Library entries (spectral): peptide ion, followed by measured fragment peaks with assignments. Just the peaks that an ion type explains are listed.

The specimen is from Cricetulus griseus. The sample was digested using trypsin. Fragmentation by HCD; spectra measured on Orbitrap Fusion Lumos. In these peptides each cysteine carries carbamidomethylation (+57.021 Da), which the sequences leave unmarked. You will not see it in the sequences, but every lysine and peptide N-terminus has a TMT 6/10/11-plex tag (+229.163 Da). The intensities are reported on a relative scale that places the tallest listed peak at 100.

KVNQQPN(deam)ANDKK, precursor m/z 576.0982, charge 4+
	230.1703[80%] = tag ion
	294.2180[18%] = b1²⁺
	343.7524[13%] = b2²⁺
	367.2711[60%] = y2²⁺
	376.2763[24%] = y1
	400.7734[28%] = b3²⁺
	424.7837[10%] = y3²⁺
	464.8024[49%] = b4²⁺
	481.8057[10%] = y4²⁺
	517.3244[100%] = y5²⁺
	520.3192[8%] = b5-NH3²⁺
	528.8322[66%] = b5²⁺
	571.5920[9%] = precursor-H2O⁴⁺
	571.8417[37%] = precursor-NH3⁴⁺
	572.0922[32%] = precursor-NH3⁴⁺ M+1
	587.4283[13%] = b1
	614.3589[12%] = y7-H2O²⁺
	623.3645[83%] = y7²⁺
	626.3586[10%] = b7-NH3²⁺
	634.8722[42%] = b7²⁺
	733.5339[9%] = y2
	784.9259[9%] = b10²⁺
	800.5397[9%] = b3
	928.5980[14%] = b4
	1033.6406[8%] = y5
	1056.6561[19%] = b5
	1245.7217[13%] = y7
Estimated probability: 0.99